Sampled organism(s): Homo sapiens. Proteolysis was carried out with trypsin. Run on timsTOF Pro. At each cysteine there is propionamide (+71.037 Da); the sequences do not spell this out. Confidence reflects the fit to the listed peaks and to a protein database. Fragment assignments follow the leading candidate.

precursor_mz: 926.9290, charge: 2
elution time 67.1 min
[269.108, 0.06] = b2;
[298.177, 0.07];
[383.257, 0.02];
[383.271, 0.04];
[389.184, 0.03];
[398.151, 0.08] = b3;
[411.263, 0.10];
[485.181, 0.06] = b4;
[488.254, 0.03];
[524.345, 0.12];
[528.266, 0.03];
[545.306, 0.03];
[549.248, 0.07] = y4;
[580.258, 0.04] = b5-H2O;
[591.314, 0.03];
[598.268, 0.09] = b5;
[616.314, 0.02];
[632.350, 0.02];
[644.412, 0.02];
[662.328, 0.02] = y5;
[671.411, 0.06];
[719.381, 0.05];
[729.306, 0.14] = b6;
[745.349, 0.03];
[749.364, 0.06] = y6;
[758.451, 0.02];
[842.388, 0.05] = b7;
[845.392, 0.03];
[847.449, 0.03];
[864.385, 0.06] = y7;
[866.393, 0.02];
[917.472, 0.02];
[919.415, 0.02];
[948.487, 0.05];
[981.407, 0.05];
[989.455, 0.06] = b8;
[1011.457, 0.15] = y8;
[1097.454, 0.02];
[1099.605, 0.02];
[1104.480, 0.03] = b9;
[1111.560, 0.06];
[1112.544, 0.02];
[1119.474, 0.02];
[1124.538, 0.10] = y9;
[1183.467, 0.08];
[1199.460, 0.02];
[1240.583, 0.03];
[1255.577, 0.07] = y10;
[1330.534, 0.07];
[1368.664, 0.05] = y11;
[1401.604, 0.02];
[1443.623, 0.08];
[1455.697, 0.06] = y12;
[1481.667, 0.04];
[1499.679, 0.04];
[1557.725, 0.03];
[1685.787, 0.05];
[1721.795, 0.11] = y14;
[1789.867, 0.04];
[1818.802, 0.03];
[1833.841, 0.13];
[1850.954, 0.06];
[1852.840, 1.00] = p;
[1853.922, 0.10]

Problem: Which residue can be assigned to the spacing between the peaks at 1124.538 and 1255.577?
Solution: They sit 131.039 apart, and that matches methionine (M) (residue mass 131.040).

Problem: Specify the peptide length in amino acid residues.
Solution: Number of residues: 15.

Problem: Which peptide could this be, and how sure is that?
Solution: MHESLMLFDSICNNK (prob. 99%)

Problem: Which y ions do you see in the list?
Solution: y4, y5, y6, y7, y8, y9, y10, y11, y12 and y14.

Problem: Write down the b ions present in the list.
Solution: b2, b3, b4, b5, b6, b7, b8 and b9.